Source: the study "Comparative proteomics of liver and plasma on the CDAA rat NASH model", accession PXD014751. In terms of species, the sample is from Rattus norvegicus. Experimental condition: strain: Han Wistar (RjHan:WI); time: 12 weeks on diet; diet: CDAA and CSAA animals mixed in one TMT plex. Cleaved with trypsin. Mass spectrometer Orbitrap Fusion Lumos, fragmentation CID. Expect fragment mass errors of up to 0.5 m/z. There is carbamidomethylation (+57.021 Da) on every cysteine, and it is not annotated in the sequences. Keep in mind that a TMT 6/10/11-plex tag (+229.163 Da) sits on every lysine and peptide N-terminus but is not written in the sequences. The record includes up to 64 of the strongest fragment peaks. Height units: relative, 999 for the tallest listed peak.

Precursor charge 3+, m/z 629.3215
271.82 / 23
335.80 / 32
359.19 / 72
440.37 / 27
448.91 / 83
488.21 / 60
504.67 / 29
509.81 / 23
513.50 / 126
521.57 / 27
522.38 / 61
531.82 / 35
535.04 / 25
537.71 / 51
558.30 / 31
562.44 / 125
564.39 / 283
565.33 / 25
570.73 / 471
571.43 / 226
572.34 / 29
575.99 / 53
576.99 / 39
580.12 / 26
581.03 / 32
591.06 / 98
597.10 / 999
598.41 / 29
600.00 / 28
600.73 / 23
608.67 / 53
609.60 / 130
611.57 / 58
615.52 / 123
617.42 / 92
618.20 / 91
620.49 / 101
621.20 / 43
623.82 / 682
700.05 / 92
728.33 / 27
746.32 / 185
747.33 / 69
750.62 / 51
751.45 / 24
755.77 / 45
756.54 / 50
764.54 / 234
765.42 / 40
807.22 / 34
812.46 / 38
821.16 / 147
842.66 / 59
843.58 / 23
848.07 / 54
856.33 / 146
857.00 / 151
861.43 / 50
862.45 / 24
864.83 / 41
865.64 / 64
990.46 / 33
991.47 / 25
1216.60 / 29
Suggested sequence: RRQPEEDEEELAR
Posterior probability: 0.99
Modifications: only the fixed ones
Calculated monoisotopic mass: 1884.9493 Da
Source protein: AP-3 complex subunit delta-1 (Ap3d1, F7F0K5)
Organism: Rattus norvegicus
Precursor neutral mass: 1884.943 Da
Peak annotations:
mz,ion
359.19,y3
448.91,b5^2
488.21,y4
513.50,b6^2
570.73,b7^2
608.67,y10^2
617.42,y5
700.05,b9^2
746.32,y6
747.33,y6+i
764.54,b10^2
821.16,b11^2
856.33,b12^2
861.43,y7
862.45,y7+i
990.46,y8
991.47,y8+i
1216.60,y10